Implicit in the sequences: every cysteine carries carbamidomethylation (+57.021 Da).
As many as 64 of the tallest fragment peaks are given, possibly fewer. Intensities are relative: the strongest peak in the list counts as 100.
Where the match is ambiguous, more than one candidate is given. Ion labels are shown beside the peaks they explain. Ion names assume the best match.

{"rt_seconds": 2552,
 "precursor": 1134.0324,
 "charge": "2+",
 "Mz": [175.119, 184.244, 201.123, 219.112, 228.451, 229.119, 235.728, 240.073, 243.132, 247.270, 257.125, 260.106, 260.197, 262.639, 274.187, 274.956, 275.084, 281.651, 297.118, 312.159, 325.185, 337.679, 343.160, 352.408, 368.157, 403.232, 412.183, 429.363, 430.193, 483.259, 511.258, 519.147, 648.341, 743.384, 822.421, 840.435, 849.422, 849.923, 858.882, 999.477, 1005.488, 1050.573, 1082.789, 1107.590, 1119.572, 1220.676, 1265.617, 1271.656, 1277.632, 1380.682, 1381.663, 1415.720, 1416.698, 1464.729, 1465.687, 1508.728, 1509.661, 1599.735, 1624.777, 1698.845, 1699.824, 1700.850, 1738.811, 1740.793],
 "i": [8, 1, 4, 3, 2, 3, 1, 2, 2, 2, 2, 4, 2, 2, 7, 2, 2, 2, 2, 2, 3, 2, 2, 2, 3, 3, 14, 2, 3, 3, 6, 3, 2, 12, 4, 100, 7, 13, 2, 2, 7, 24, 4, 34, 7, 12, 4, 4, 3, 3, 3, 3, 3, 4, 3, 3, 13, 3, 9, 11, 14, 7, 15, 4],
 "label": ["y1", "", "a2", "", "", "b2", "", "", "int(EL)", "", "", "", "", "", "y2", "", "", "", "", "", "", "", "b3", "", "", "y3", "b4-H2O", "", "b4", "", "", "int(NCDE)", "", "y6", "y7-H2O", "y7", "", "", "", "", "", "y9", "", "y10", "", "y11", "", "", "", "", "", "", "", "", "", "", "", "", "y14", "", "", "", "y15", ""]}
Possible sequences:
1. DLNSVNCDELGPLPPGWEVR - very likely
Molecular formula: C98H151N27O33S | Monoisotopic mass: 2266.0688 Da | Mass error: -8.2 ppm | Protein match: E3 ubiquitin-protein ligase SMURF1 (SMURF1, Q9HCE7) | Residues: 296-315 | Species: Homo sapiens | Precursor neutral mass: 2266.050 Da | Order not fixed by the main ion series: D1-L2, C7-E9, P12-L13, P15-W17

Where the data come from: Sample origin: Homo sapiens. Sample conditions: run type: fraction series; strain: MHCC97H; material: cells; health: hepatocellular carcinoma; method: Q Exactive, data-dependent LC-MS/MS; fraction: fraction 4. Fragment ions were generated by HCD.